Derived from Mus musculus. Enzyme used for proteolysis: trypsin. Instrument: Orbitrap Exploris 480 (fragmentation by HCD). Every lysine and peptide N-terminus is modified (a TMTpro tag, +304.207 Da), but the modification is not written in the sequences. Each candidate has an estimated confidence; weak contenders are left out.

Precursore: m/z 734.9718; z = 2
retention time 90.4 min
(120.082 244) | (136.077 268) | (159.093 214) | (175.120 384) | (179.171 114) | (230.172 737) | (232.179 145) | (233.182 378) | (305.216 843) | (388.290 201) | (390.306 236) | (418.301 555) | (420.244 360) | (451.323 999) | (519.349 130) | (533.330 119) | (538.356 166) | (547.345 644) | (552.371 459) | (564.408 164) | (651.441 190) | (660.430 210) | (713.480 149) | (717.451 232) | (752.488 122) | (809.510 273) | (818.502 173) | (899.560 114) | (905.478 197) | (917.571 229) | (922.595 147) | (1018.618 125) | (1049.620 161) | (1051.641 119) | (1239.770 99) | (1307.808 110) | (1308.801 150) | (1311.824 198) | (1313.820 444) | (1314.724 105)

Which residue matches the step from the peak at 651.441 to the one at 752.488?
They sit 101.047 apart, and that matches threonine (T) (residue mass 101.048).

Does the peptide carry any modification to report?
The answer is no.

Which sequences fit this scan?
* LELGTVTK, almost certain, 99%

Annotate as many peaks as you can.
[(305.216, "tag ion"), (390.306, "a1"), (418.301, "b1"), (451.323, "y1"), (519.349, "a2"), (547.345, "b2"), (552.371, "y2"), (651.441, "y3"), (660.430, "b3"), (717.451, "b4"), (752.488, "y4"), (809.510, "y5"), (818.502, "b5"), (899.560, "b6-H2O"), (917.571, "b6"), (922.595, "y6"), (1018.618, "b7"), (1051.641, "y7")]